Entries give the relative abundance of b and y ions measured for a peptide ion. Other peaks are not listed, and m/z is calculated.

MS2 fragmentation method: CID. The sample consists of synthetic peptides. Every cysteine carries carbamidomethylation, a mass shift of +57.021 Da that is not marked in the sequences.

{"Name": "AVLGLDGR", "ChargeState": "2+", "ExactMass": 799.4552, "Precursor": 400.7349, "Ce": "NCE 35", "ms2": {"171.113": [37, "b2"], "232.140": [4, "y2"], "284.197": [24, "b3"], "315.682": [54, "y6++"], "341.218": [7, "b4"], "347.167": [15, "y3"], "365.216": [2, "y7++"], "454.302": [12, "b5"], "460.251": [11, "y4"], "517.273": [58, "y5"], "569.329": [3, "b6"], "630.357": [100, "y6"]}}

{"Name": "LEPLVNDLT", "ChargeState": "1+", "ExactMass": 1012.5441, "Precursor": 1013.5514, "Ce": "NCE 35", "ms2": {"552.339": [11, "b5"], "561.288": [3, "y5"], "666.382": [6, "b6"], "674.372": [2, "y6"], "771.425": [100, "y7"], "781.409": [13, "b7"], "894.493": [85, "b8"], "900.467": [2, "y8"]}}

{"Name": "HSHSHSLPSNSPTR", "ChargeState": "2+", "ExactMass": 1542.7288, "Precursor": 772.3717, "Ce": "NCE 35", "ms2": {"225.098": [3, "b2"], "362.157": [2, "b3"], "373.219": [4, "y3"], "449.189": [4, "b4"], "460.251": [2, "y4"], "542.750": [1, "b10++"], "548.281": [8, "y10++"], "586.248": [11, "b5"], "591.797": [2, "y11++"], "634.792": [2, "b12++"], "661.326": [100, "y6"], "673.280": [6, "b6"], "758.379": [55, "y7"], "786.364": [12, "b7"], "871.463": [12, "y8"], "958.495": [16, "y9"], "1084.492": [1, "b10"], "1095.554": [10, "y10"], "1171.524": [1, "b11"], "1182.586": [15, "y11"], "1319.645": [5, "y12"]}}

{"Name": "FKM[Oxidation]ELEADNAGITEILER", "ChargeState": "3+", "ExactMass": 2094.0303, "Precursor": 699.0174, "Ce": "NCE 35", "ms2": {"276.171": [2, "b2"], "304.162": [13, "y2"], "380.714": [6, "y6++"], "417.246": [18, "y3"], "437.256": [2, "y7++"], "490.723": [4, "b8++"], "501.285": [3, "y9++"], "530.330": [22, "y4"], "547.745": [6, "b9++"], "552.249": [4, "b4"], "558.306": [2, "y10++"], "583.263": [30, "b10++"], "611.774": [11, "b11++"], "615.820": [1, "y11++"], "651.338": [8, "y12++"], "659.372": [48, "y5"], "665.333": [7, "b5"], "668.316": [44, "b12++"], "715.860": [1, "y13++"], "718.840": [14, "b13++"], "760.420": [100, "y6"], "772.402": [3, "y14++"], "783.361": [15, "b14++"], "794.375": [8, "b6"], "839.903": [19, "b15++"], "865.412": [4, "b7"], "873.504": [13, "y7"], "896.445": [24, "b16++"], "910.441": [3, "y16++"], "930.525": [45, "y8"], "960.967": [10, "b17++"], "974.488": [2, "y17++"], "980.439": [5, "b8"], "1001.563": [4, "y9"], "1094.482": [2, "b9"], "1115.605": [2, "y10"], "1165.519": [4, "b10"], "1222.541": [7, "b11"], "1335.625": [2, "b12"]}}

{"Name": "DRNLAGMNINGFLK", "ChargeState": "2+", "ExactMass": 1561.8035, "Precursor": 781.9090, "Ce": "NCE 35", "ms2": {"260.197": [7, "y2"], "272.135": [6, "b2"], "386.178": [2, "b3"], "407.265": [3, "y3"], "436.706": [1, "b8++"], "464.287": [7, "y4"], "493.248": [2, "b9++"], "499.262": [5, "b4"], "550.269": [2, "b10++"], "570.299": [17, "b5"], "578.330": [19, "y5"], "589.324": [2, "y11++"], "627.321": [5, "b6"], "646.345": [4, "y12++"], "652.314": [6, "b12++"], "691.414": [6, "y6"], "708.856": [4, "b13++"], "724.396": [100, "y13++"], "758.361": [17, "b7"], "805.457": [6, "y7"], "872.404": [9, "b8"], "936.497": [3, "y8"], "985.488": [14, "b9"], "993.519": [13, "y9"], "1064.556": [15, "y10"], "1099.531": [9, "b10"], "1156.553": [9, "b11"], "1177.640": [3, "y11"], "1291.683": [5, "y12"], "1303.621": [19, "b12"], "1416.705": [19, "b13"]}}

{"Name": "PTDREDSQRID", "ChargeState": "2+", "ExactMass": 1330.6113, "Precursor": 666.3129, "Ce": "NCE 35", "ms2": {"401.172": [4, "b7++"], "403.230": [3, "y3"], "465.202": [2, "b8++"], "470.236": [4, "b4"], "509.749": [70, "y8++"], "543.252": [100, "b9++"], "567.263": [7, "y9++"], "599.278": [9, "b5"], "599.794": [70, "b10++"], "617.787": [21, "y10++"], "618.321": [97, "y5"], "714.305": [71, "b6"], "733.348": [11, "y6"], "801.337": [3, "b7"], "862.390": [5, "y7"], "929.396": [5, "b8"]}}

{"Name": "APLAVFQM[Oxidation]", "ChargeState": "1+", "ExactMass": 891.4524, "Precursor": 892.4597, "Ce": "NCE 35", "ms2": {"282.181": [8, "b3"], "294.112": [8, "y2"], "353.218": [15, "b4"], "441.180": [51, "y3"], "452.287": [44, "b5"], "540.249": [21, "y4"], "599.355": [65, "b6"], "611.286": [21, "y5"], "724.370": [7, "y6"], "727.414": [100, "b7"], "821.423": [5, "y7"]}}

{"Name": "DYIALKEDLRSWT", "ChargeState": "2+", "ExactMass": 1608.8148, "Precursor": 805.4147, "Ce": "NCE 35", "ms2": {"279.098": [16, "b2"], "392.182": [28, "b3"], "393.177": [5, "y3"], "463.219": [35, "b4"], "517.767": [8, "y8++"], "531.279": [5, "b9++"], "549.278": [15, "y4"], "574.309": [6, "y9++"], "576.303": [17, "b5"], "609.330": [31, "b10++"], "652.846": [4, "b11++"], "662.362": [100, "y5"], "666.370": [28, "y11++"], "704.398": [3, "b6"], "745.886": [22, "b12++"], "747.901": [59, "y12++"], "777.389": [32, "y6"], "833.440": [11, "b7"], "906.432": [68, "y7"], "948.467": [62, "b8"], "1034.526": [69, "y8"], "1061.551": [4, "b9"], "1147.611": [31, "y9"], "1217.652": [8, "b10"], "1218.648": [29, "y10"], "1304.684": [3, "b11"], "1331.732": [2, "y11"]}}

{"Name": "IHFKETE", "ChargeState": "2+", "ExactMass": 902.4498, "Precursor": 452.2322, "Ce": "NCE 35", "ms2": {"148.060": [3, "y1"], "249.108": [3, "y2"], "251.150": [47, "b2"], "328.182": [1, "b5++"], "378.706": [9, "b6++"], "395.690": [100, "y6++"], "398.219": [6, "b3"], "506.246": [8, "y4"], "653.314": [84, "y5"], "655.356": [3, "b5"], "756.404": [4, "b6"], "790.373": [4, "y6"]}}

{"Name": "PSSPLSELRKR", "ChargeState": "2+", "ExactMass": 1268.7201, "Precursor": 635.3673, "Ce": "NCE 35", "ms2": {"272.124": [6, "b3"], "303.214": [10, "y2"], "369.177": [2, "b4"], "394.741": [1, "y6++"], "451.283": [3, "y7++"], "459.315": [6, "y3"], "482.261": [8, "b5"], "484.264": [1, "b9++"], "499.809": [64, "y8++"], "543.325": [45, "y9++"], "548.311": [8, "b10++"], "569.293": [18, "b6"], "572.399": [71, "y4"], "586.841": [19, "y10++"], "698.336": [8, "b7"], "701.442": [8, "y5"], "788.474": [9, "y6"], "811.420": [4, "b8"], "901.558": [2, "y7"], "967.521": [12, "b9"], "998.611": [11, "y8"], "1085.643": [2, "y9"], "1095.616": [100, "b10"]}}

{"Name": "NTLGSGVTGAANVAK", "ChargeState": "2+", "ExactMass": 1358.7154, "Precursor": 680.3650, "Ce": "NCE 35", "ms2": {"216.098": [8, "b2"], "218.150": [6, "y2"], "315.682": [1, "y7++"], "317.218": [6, "y3"], "329.182": [11, "b3"], "386.203": [9, "b4"], "415.740": [2, "y9++"], "431.261": [19, "y4"], "473.235": [7, "b5"], "502.298": [20, "y5"], "516.278": [2, "y12++"], "530.257": [4, "b6"], "573.336": [74, "y6"], "623.344": [9, "y14++"], "629.325": [25, "b7"], "630.357": [67, "y7"], "730.373": [20, "b8"], "731.405": [100, "y8"], "787.394": [5, "b9"], "830.473": [21, "y9"], "858.432": [7, "b10"], "887.495": [43, "y10"], "929.469": [12, "b11"], "974.527": [26, "y11"], "1031.548": [95, "y12"], "1043.512": [6, "b12"], "1142.580": [18, "b13"], "1144.632": [19, "y13"], "1213.617": [10, "b14"]}}

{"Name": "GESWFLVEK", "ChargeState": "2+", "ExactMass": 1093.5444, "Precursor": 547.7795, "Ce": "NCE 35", "ms2": {"187.071": [27, "b2"], "274.103": [16, "b3"], "276.155": [21, "y2"], "375.224": [27, "y3"], "454.747": [43, "y7++"], "460.183": [13, "b4"], "488.308": [23, "y4"], "519.269": [9, "y8++"], "607.251": [9, "b5"], "635.376": [65, "y5"], "720.335": [19, "b6"], "819.404": [24, "b7"], "821.456": [33, "y6"], "908.488": [100, "y7"], "948.446": [9, "b8"]}}

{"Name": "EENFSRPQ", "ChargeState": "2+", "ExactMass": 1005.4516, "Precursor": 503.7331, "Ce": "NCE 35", "ms2": {"244.129": [50, "y2"], "259.092": [6, "b2"], "373.135": [3, "b3"], "374.690": [8, "y6++"], "382.172": [1, "b6++"], "400.230": [30, "y3"], "430.698": [1, "b7++"], "439.212": [7, "y7++"], "487.262": [100, "y4"], "520.204": [5, "b4"], "607.236": [1, "b5"], "634.331": [10, "y5"], "748.374": [12, "y6"], "763.337": [11, "b6"]}}